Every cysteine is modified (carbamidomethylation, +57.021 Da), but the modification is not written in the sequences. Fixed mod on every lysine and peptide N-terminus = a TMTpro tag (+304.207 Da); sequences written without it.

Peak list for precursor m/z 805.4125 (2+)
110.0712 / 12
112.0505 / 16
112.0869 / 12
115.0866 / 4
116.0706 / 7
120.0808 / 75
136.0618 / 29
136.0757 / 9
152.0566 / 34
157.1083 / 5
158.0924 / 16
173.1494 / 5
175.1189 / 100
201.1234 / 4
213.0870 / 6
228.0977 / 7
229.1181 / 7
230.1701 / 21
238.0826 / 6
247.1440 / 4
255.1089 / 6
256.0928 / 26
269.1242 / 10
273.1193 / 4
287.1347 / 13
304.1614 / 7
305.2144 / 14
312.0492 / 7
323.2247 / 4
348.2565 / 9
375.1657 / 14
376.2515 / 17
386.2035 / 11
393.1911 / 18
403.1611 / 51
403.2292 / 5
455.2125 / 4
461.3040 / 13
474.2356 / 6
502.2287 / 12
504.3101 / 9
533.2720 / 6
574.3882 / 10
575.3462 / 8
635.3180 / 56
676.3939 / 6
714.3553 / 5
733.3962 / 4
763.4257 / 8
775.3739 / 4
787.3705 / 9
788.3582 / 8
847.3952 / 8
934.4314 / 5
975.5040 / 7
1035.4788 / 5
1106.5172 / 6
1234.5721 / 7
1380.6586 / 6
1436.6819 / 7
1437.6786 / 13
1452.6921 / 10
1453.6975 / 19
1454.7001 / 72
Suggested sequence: AQATSPDLESMR
Match confidence: 99%
Modified residues: only the fixed ones; Calculated monoisotopic mass: 1608.8102 Da; Share of listed intensity explained: 34%; Backbone bonds with an ion: 8 of 11; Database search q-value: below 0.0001; Protein match: [F-actin]-monooxygenase MICAL2 (MICAL2, O94851); Residues: 978-989; Protein's organism: Homo sapiens
Assignments: y1 (175.1189); y3 (393.1911); y5 (635.3180); y7 (847.3952); y8 (934.4314); y9 (1035.4788); y10 (1106.5172); y11 (1234.5721); b1 (376.2515); b2 (504.3101); b3 (575.3462); b4 (676.3939); b5 (763.4257); b7 (975.5040); y1-H2O (157.1083); y1-NH3 (158.0924); a1 (348.2565); internal PDLE (455.2125); imm. R-NH3 (112.0869); whole tag (305.2144)

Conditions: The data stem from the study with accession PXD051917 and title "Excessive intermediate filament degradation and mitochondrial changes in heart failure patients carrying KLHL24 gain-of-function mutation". Organism of origin: Homo sapiens. The study asks how a gain-of-function mutation in the ubiquitin ligase adaptor KLHL24 causes heart failure. It compares patient-derived induced pluripotent stem cell cardiomyocytes carrying the mutation with gene-repaired isogenic controls by TMT proteomics, and patient left ventricle tissue with control tissue by label-free proteomics. Proteins were digested with trypsin. Tandem mass spectra were obtained on Orbitrap Exploris 480 by means of HCD fragmentation.